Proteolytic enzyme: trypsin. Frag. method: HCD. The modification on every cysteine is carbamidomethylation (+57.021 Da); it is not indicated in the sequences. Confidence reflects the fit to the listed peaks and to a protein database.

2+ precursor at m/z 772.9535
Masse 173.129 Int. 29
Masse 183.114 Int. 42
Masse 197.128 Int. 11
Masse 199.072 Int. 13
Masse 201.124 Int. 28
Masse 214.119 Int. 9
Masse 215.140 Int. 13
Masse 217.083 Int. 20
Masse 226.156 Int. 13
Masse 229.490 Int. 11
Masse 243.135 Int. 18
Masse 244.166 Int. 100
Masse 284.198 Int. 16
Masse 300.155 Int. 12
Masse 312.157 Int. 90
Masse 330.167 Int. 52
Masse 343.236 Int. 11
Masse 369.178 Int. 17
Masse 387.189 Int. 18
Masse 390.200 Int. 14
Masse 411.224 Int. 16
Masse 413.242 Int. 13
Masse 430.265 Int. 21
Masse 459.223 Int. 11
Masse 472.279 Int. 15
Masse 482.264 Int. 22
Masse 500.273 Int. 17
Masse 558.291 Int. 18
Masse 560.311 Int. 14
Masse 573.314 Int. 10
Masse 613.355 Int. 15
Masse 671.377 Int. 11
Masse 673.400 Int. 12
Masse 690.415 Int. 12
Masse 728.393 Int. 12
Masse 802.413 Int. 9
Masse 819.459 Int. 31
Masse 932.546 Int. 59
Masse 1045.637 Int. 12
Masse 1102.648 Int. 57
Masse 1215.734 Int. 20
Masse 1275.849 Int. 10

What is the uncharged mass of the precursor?
First m/z − 1.00728, then × 2: 1543.892 Da.

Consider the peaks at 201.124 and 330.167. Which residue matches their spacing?
They sit 129.043 apart, and that matches glutamate (E) (residue mass 129.043).

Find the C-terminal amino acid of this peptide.
Lysine, i.e. K.

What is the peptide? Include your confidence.
LSELGIIEFLSVPK
Reliability: 99%

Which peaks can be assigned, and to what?
a2 = 173.13, b2-H2O = 183.11, int(VP) = 197.13, int(SE-H2O) = 199.07, b2 = 201.12, int(EL-CO) = 215.14, int(SE) = 217.08, y2-H2O = 226.16, int(EL) = 243.14, y2 = 244.17, int(LGI) = 284.20, int(ELG) = 300.16, b3-H2O = 312.16, b3 = 330.17, y3 = 343.24, int(SELG) = 387.19, int(IEF) = 390.20, y4-NH3 = 413.24, y4 = 430.27, a5 = 472.28, b5-H2O = 482.26, b5 = 500.27, b6 = 613.36, y6-NH3 = 673.40, y6 = 690.42, y7 = 819.46, y8 = 932.55, y9 = 1045.64, y10 = 1102.65, y11 = 1215.73

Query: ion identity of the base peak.
The identity of the m/z 244.166 peak is y2: the last 2 residues (PK), charge 1+.

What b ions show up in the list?
b2, b3, b5 and b6.

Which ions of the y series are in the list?
y2, y3, y4, y6, y7, y8, y9, y10 and y11.

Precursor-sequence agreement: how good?
The computed m/z is 772.9503; the error is therefore +4.1 ppm.